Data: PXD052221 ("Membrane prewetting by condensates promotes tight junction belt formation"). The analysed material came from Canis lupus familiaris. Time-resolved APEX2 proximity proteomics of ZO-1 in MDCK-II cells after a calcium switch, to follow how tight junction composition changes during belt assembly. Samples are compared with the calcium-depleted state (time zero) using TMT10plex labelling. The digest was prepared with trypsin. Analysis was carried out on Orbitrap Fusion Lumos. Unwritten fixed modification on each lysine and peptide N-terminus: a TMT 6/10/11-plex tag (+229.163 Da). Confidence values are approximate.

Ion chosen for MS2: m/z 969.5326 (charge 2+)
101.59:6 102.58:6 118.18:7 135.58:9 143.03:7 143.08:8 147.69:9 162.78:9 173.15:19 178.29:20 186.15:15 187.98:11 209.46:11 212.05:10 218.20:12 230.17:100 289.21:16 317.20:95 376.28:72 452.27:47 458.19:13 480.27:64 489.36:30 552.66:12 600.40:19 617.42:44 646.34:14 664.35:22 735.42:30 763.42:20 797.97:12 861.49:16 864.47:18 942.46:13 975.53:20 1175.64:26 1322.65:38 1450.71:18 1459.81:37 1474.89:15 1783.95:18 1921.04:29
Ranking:
1. SYPSVTVNEDQIK (99%)
Elemental formula: C80[13C]8H142N18[15N]2O28; Calculated monoisotopic mass: 1937.0512 Da; Error: -0.3 ppm; Matched intensity: 66%; Bond coverage: 10 of 12; Organism: Canis lupus; Observed mass: 1937.051 Da; Order not shown by the fragments: P3-S4, E9-D10
Peak identities: 230.17 is intact tag | 289.21 is a1 | 317.20 is b1 | 376.28 is y1 | 452.27 is a2 | 458.19 is int. VNED | 480.27 is b2 | 489.36 is y2 | 600.40 is y3-NH3 | 617.42 is y3 | 646.34 is b4-H2O | 664.35 is b4 | 735.42 is a5 | 763.42 is b5 | 861.49 is y5 | 864.47 is b6 | 975.53 is y6 | 1175.64 is y8